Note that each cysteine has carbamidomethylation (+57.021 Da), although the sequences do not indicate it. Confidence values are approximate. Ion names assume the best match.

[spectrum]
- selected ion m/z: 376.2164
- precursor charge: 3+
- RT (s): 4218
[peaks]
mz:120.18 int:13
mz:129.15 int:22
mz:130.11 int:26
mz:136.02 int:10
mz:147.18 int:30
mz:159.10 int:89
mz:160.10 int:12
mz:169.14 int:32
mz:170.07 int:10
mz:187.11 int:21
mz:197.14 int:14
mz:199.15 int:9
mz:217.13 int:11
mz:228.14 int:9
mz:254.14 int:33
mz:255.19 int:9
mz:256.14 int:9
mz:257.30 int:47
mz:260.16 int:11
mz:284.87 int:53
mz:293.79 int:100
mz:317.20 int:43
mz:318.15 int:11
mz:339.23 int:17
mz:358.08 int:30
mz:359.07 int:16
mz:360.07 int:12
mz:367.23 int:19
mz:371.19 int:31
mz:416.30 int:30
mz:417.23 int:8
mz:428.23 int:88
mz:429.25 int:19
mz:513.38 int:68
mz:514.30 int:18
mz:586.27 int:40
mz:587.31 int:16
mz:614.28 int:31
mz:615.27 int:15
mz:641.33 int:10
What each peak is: 159.10 -> imm. W, 428.23 -> b4, 513.38 -> y5, 257.30 -> y5++, 317.20 -> y3, 614.28 -> b5, 371.19 -> b3, 147.18 -> y1, 416.30 -> y4, 130.11 -> y1-NH3, 429.25 -> b4 iso1, 514.30 -> y5 iso1, 615.27 -> b5 iso1, 260.16 -> y2, 256.14 -> b2, 228.14 -> a2, 417.23 -> y4 iso1
Sequence: RVDGWPVGLK
Reliability: near certain
Modified residues: none
Calculated mass: 1125.6295 Da
Bond coverage: 8 of 9
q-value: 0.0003
Protein: Ubiquitin carboxyl-terminal hydrolase 28 (Usp28, Q5I043)
Position in protein: 156-165
Taxon: Mus musculus
Order taken from the database: R1-V2

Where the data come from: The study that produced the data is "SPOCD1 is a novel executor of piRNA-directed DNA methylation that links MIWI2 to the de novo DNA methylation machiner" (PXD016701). Sampled organism(s): Mus musculus. The study asks how the piRNA-guided protein MIWI2 directs de novo DNA methylation of young transposable elements in male foetal germ cells. Anti-HA affinity purifications from foetal testes of mice carrying HA-tagged SPOCD1 were compared with the same purification from wild-type testes to find SPOCD1-associated proteins, with lysates treated with benzonase. Recorded for this sample: material: foetal testis; time: embryonic day 16.5; genotype: wild type; treatment: benzonase; extract: anti-HA immunoprecipitation. Digested with trypsin. These are HCD spectra acquired on Orbitrap Fusion Lumos. MS2 resolution: low (0.5 m/z tolerance).